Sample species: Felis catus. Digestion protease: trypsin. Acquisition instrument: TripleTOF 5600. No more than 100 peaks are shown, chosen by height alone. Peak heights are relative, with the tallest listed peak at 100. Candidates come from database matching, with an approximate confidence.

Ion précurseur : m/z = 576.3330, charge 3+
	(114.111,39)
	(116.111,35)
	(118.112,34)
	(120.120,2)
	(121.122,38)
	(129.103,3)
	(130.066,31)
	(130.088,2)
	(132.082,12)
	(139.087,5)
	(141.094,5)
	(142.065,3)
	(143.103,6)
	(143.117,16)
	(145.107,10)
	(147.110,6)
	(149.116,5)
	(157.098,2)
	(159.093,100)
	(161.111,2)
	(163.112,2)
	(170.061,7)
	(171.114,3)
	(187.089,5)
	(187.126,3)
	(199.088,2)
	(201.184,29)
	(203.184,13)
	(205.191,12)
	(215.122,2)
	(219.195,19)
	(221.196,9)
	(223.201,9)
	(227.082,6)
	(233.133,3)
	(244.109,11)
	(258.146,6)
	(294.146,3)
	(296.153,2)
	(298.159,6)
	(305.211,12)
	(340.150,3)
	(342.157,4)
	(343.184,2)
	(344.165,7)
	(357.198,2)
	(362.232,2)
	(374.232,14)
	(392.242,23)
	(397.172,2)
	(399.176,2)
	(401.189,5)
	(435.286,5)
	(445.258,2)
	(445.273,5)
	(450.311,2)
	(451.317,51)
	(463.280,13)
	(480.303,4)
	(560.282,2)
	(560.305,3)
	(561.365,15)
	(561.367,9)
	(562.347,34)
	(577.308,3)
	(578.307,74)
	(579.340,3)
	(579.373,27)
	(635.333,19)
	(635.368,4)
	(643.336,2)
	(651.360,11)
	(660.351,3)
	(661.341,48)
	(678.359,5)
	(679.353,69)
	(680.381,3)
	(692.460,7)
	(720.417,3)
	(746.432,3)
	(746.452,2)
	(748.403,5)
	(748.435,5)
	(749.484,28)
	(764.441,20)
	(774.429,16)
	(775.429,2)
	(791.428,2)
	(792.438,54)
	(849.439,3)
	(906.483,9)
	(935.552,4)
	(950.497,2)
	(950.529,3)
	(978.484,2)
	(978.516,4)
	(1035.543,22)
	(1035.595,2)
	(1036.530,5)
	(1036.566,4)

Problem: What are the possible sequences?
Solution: (itraq8)-SADTLWGIQK(itraq8) - 0.99

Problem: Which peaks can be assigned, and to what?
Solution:
- reporter, 114.111
- reporter, 116.111
- reporter, 118.112
- reporter, 120.120
- reporter, 121.122
- int(GI-28), 143.117
- imm W, 159.093
- int(GI), 171.114
- int(WG), 244.109
- intact tag, 305.211
- b1, 392.242
- a2, 435.286
- b2-18, 445.273
- y1, 451.317
- b2, 463.280
- y2-18, 561.365
- y2-17, 562.347
- b3, 578.307
- y2, 579.373
- a4, 651.360
- b4-18, 661.341
- b4, 679.353
- y3, 692.460
- y4, 749.484
- a5, 764.441
- b5-18, 774.429
- b5-18 isotope, 775.429
- b5, 792.438
- y5, 935.552
- a6, 950.529
- b6, 978.516
- b7, 1035.543

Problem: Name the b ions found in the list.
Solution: b1, b2, b3, b4, b5, b6 and b7.

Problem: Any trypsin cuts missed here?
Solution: Missed cleavages: none.

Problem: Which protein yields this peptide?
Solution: L-lactate dehydrogenase (LDHA, A0ABI7YCM0), residues 348 to 357 (not unique: other genes encoding it, 1).

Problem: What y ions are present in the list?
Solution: y1, y2, y3, y4 and y5.